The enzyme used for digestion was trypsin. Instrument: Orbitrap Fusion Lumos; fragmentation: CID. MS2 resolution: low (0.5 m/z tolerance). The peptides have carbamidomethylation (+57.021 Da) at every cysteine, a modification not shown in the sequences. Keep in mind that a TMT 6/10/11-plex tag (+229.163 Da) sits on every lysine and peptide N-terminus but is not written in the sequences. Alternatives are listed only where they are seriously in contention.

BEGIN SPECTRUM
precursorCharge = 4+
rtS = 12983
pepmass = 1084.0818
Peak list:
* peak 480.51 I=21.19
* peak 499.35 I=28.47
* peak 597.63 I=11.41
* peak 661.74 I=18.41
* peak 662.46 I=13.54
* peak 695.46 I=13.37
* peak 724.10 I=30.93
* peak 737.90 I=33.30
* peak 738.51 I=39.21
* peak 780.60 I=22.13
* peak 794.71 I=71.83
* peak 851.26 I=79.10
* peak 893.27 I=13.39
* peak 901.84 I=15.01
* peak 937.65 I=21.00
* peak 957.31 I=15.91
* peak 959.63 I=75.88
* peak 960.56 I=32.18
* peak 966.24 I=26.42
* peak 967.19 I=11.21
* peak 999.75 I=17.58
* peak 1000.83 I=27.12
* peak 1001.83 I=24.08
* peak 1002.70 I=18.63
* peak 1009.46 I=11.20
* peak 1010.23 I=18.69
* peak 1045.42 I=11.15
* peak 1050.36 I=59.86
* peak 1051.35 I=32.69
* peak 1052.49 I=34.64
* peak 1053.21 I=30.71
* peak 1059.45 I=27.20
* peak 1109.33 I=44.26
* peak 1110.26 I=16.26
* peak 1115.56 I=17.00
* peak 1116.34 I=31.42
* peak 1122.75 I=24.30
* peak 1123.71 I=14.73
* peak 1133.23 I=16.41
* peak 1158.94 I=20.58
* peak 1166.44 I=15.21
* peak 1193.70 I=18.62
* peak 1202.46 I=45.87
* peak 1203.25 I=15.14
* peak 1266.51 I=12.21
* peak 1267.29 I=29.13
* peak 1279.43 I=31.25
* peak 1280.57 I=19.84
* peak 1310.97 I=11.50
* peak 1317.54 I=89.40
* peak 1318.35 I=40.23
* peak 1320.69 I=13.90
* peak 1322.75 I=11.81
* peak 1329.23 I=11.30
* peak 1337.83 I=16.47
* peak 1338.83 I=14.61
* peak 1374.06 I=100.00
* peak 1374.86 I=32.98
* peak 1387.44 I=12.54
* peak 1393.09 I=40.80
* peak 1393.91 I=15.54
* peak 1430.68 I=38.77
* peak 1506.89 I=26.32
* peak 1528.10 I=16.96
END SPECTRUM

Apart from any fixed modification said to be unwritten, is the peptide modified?
No, none to report.

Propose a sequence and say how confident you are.
GLVPVLENTQGHLITESVITCEYLDEAYPEKK
Probability: 99%

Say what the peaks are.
{"y4 2+": 480.51, "b3": 499.35, "y6 2+": 597.63, "b5": 695.46, "b12 2+": 737.90, "a6": 780.60, "b13 2+": 794.71, "b14 2+": 851.26, "b15 2+": 901.84, "b7": 937.65, "y4": 959.63, "y4 iso1": 960.56, "b16 2+": 966.24, "y21 3+": 999.75, "b17 2+": 1009.46, "y13 2+": 1052.49, "b18 2+": 1059.45, "y14 2+": 1109.33, "b19 2+": 1115.56, "y5": 1122.75, "y5 iso1": 1123.71, "y25 3+": 1133.23, "b20 2+": 1166.44, "y6": 1193.70, "y16 2+": 1202.46, "y17 2+": 1266.51, "y29 3+": 1279.43, "b22 2+": 1310.97, "y18 2+": 1317.54, "b11-NH3": 1320.69, "y7": 1322.75, "b11": 1337.83, "b11 iso1": 1338.83, "y19 2+": 1374.06, "y20 2+": 1430.68}

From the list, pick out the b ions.
b3, b5, b7, b11, b12, b13, b14, b15, b16, b17, b18, b19, b20 and b22.